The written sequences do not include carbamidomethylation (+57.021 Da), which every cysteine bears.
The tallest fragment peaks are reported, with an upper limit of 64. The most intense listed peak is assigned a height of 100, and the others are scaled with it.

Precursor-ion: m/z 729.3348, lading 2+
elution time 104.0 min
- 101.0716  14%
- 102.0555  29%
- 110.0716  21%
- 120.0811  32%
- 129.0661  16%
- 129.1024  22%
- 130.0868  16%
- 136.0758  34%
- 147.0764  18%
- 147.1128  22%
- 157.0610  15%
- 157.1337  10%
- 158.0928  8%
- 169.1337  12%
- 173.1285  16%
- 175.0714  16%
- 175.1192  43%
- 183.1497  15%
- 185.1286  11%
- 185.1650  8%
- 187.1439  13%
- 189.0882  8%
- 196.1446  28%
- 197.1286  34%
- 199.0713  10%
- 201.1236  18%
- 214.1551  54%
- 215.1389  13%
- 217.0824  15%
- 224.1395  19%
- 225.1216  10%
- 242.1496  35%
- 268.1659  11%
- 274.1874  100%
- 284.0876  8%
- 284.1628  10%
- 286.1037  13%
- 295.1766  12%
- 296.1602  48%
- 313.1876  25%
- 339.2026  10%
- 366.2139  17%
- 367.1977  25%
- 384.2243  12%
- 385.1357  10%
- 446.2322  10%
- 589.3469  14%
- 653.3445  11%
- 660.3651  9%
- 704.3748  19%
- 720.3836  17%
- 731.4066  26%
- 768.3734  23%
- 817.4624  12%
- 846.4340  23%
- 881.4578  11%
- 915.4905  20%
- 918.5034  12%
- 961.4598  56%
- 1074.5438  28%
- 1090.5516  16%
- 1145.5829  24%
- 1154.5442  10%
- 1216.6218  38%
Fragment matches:
y1 +R: 175.1192
y5: 653.3445
y6 +D: 768.3734
y7 +L: 881.4578
y10 +GDT: 1154.5442
b2 +SS: 175.0714
y1-NH3: 158.0928
y5-CH4SO: 589.3469
y6-CH4SO: 704.3748
y7-CH4SO: 817.4624
y8-CH4SO: 918.5034
y10-CH4SO: 1090.5516
b2-H2O: 157.0610
b3-H2O: 286.1037
a2: 147.0764
E immonium: 102.0555
F immonium: 120.0811
Best match: SSEGDTLDAM[Oxidation]FLR, probability 0.99
Elemental formula: C60H96N16O24S
Precursor mass error: +3.2 ppm
Matched intensity: 23%
Neutral mass: 1456.655 Da

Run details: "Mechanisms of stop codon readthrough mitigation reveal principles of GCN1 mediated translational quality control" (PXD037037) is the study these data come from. The study's record names Caenorhabditis elegans and Homo sapiens. The digest was prepared with trypsin. The peptide ions were fragmented by HCD; the mass spectrometer was Q Exactive HF.